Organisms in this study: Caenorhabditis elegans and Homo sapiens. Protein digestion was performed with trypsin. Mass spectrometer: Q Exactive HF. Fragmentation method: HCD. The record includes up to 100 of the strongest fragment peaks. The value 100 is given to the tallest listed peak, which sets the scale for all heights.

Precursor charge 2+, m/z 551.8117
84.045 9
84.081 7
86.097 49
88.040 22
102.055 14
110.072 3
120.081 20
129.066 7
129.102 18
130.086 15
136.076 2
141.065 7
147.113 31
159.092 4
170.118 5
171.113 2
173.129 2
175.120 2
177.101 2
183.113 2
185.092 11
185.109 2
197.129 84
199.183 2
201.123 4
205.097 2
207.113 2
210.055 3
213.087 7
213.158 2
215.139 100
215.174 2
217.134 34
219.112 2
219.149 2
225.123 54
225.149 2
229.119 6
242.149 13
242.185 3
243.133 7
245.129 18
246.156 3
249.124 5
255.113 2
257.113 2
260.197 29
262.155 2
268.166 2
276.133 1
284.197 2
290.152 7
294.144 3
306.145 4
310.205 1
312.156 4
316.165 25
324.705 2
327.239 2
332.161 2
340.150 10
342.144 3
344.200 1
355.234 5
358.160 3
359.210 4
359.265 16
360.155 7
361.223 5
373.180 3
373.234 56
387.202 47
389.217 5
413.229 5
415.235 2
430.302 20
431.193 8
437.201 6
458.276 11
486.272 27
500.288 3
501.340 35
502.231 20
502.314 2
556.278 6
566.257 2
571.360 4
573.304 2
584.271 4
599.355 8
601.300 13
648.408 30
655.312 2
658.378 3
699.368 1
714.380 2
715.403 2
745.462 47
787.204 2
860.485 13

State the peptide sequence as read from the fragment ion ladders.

The precursor at m/z 551.8117, charge 2+, has a neutral mass of 1101.609 Da.

y-ion series, C-terminus onward, starting at 19.018 (water plus a proton):
y1 147.113: +128.095 = K
y2 260.197: +113.084 = L/I
y3 359.265: +99.068 = V
y4 430.302: +71.037 = A
y5 501.340: +71.038 = A
y6 648.408: +147.068 = F
y7 745.462: +97.054 = P
y8 860.485: +115.023 = D
From the last y ion up to MH+: 242.13 = possibly E + L/I, or K + N

b ions: N-terminus first, starting mass one proton (1.007):
b2 243.133: +242.126 = possibly E + L/I, or K + N
b3 358.160: +115.027 = D

Combined: <242.126>DPFAAVLK. These steps give only the mass of each gap. Mass does not tell L from I, so L stands for either.

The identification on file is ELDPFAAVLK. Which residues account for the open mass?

242.126 = EL (calculated 242.127)
Calculated mass 1101.607 Da; observed 1101.609 Da.

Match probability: 0.99
Labelled peaks: 84.045 -> imm. E-H2O, 84.081 -> imm. K-NH3, 86.097 -> imm. L/I, 88.040 -> imm. D, 102.055 -> a(1), 120.081 -> imm. F, 129.102 -> y(1)-H2O, 130.086 -> y(1)-NH3, 147.113 -> y(1), 171.113 -> AV internal, 185.092 -> DP-CO internal, 201.123 -> LD-CO internal, 213.087 -> DP internal, 213.158 -> VL internal, 215.139 -> a(2), 217.134 -> PF-CO internal, 219.112 -> FA internal, 225.123 -> b(2)-H2O, 229.119 -> LD internal, 242.149 -> AAV internal, 242.185 -> y(2)-H2O, 243.133 -> b(2), 245.129 -> PF internal, 260.197 -> y(2), 284.197 -> AVL internal, 290.152 -> FAA internal, 316.165 -> PFA internal, 324.705 -> y(6)++, 340.150 -> b(3)-H2O, 355.234 -> AAVL internal, 358.160 -> b(3), 359.265 -> y(3), 360.155 -> DPF internal, 373.234 -> y(7)++, 387.202 -> PFAA internal, 389.217 -> FAAV internal, 430.302 -> y(4), 431.193 -> DPFA internal, 437.201 -> b(4)-H2O, 486.272 -> PFAAV internal, 501.340 -> y(5), 584.271 -> b(5)-H2O, 599.355 -> PFAAVL internal, 648.408 -> y(6), 655.312 -> b(6)-H2O, 745.462 -> y(7), 860.485 -> y(8)